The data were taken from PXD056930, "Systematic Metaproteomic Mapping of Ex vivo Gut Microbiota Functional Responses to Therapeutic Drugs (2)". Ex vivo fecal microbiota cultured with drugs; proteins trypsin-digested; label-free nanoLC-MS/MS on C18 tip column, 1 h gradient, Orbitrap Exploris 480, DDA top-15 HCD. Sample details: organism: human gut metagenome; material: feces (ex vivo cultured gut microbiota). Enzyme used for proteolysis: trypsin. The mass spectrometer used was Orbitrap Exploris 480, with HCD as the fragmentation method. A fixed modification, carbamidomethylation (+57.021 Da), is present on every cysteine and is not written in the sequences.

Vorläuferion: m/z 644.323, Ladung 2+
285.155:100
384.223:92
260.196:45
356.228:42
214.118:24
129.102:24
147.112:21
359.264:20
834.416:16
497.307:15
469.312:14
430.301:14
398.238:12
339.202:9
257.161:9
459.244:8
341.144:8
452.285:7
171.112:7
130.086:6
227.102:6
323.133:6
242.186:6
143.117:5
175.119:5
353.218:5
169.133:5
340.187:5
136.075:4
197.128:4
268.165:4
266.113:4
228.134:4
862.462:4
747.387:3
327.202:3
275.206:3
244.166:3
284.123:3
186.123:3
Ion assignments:
147.112  y1
275.206  y2
747.387  y6
834.416  y7
284.123  b3
341.144  b4
129.102  y1-H2O
130.086  y1-NH3
266.113  b3-H2O
323.133  b4-H2O
Assignment: [-17.0265]-QATGLSDDELKK
Estimated confidence: 90%
Modifications: cyclisation to pyroglutamate on the N-terminus; Explained intensity: 16%; Bonds covered: 6 of 11; Stretches of unproven order: Q1-T3, D7-L10